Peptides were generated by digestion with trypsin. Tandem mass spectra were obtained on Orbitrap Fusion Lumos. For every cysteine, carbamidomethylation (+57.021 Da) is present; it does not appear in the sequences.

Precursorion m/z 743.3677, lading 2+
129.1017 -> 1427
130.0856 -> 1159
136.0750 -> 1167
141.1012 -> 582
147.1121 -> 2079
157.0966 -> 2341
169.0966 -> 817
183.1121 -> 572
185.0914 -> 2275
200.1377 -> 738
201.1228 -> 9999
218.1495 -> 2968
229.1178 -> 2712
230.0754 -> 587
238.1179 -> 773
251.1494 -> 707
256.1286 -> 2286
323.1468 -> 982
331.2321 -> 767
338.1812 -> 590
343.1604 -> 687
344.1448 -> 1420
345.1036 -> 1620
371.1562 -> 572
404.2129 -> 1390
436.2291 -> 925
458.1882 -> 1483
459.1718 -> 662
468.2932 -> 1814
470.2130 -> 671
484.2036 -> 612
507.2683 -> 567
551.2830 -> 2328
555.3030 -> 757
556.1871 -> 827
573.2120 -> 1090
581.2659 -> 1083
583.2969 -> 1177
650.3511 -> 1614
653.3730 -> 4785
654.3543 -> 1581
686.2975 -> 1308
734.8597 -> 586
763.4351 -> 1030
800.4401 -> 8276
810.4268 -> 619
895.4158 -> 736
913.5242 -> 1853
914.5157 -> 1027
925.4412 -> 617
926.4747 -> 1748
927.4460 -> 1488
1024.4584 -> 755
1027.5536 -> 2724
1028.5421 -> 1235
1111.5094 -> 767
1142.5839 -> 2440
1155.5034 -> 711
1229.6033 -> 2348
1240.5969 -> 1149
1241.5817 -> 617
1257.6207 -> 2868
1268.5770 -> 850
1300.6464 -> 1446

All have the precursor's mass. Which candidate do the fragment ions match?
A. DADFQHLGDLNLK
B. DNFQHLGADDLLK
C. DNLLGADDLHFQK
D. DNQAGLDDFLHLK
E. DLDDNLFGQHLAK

E.

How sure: near certain, 99%
Peak annotations:
m/z 147.11: y1+ +K
m/z 218.15: y2+ +A
m/z 331.23: y3+ +L
m/z 468.29: y4+ +H
m/z 653.37: y6+ +GQ
m/z 800.44: y7+ +F
m/z 913.52: y8+ +L
m/z 1142.58: y10+ +DN
m/z 1257.62: y11+ +D
m/z 229.12: b2+ +DL
m/z 344.14: b3+ +D
m/z 459.17: b4+ +D
m/z 573.21: b5+ +N
m/z 686.30: b6+ +L
m/z 1155.50: b10+
m/z 1268.58: b11+ +L
m/z 129.10: y1-H2O+
m/z 130.09: y1-NH3+
m/z 200.14: y2-H2O+
m/z 1240.60: y11-NH3+
m/z 556.19: b5-NH3+
m/z 201.12: a2+
m/z 734.86: precursor-NH3++
m/z 230.08: int. DN
m/z 251.15: int. HL
m/z 323.15: int. GQH
m/z 345.10: int. DDN
m/z 436.23: int. GQHL
m/z 470.21: int. FGQH
Probable co-eluting peptide: SPASDTYIVFGEAK (2+, m/z 742.87): b2+ 185.09, b3+ 256.13, b4+ 343.16, y4+ 404.21, b5+ 458.19, y5+ 551.28, y6+ 650.35, y7+ 763.44, y11+ 1229.60, y12+ 1300.65